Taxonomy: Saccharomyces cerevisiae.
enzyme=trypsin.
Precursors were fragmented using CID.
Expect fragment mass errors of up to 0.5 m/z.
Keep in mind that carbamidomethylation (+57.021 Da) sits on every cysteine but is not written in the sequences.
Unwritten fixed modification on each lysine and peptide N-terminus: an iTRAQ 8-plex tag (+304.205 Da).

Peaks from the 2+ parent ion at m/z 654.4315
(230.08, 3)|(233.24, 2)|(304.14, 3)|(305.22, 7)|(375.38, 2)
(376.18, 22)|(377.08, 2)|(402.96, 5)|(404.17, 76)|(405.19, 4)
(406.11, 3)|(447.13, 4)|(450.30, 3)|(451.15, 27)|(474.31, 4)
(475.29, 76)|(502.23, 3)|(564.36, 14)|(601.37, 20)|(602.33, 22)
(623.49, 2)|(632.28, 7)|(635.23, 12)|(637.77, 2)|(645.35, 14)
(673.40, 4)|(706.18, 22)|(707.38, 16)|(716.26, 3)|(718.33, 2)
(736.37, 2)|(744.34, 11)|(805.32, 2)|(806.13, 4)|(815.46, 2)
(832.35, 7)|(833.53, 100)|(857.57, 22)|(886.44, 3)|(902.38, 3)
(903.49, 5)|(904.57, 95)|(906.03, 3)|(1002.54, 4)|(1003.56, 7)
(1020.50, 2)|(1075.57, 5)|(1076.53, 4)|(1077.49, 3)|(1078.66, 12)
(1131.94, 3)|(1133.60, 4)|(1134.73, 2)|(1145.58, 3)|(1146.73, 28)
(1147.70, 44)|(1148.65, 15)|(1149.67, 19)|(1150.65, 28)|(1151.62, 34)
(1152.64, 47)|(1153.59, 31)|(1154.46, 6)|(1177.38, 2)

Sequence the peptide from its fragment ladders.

The precursor sits at m/z 654.4315 with charge 2+, so the neutral mass is 1306.848 Da.

Start at 19.018 (water plus a proton) and follow the y series from the C-terminus:
y1 451.15: +432.13 = K(+304.21)
y2 564.36: +113.21 = L/I
y3 635.23: +70.87 = A
y4 736.37: +101.14 = T
y5 833.53: +97.16 = P
y6 904.57: +71.04 = A
Last y ion to MH+: 403.29 = V with the terminal +304.21

From the N-terminus, the b series, with one proton (1.007) as its origin:
b1 404.17: +403.16 = V with the terminal +304.21
b2 475.29: +71.12 = A
b4 673.40: +198.11 = a mass that would fit P + T, or V + V
b5 744.34: +70.94 = A
b6 857.57: +113.23 = L/I
The gap from the last b ion to the whole peptide (MH+, less water) is 432.28, which corresponds to K(+304.21)

Peptide matched to the spectrum: VAPTALK, computed mass 1306.843 Da. Note that the steps do not separate L from I.

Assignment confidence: 99%
Assignments: a1 at 376.18; b1 at 404.17; b1 isotope at 405.19; y1 at 451.15; b2 at 475.29; y2 at 564.36; y3 at 635.23; prec-H2O^2+ at 645.35; b4 at 673.40; y4-H2O at 718.33; y4 at 736.37; b5 at 744.34; y5-H2O at 815.46; y5 at 833.53; b6 at 857.57; y6-H2O at 886.44; y6 at 904.57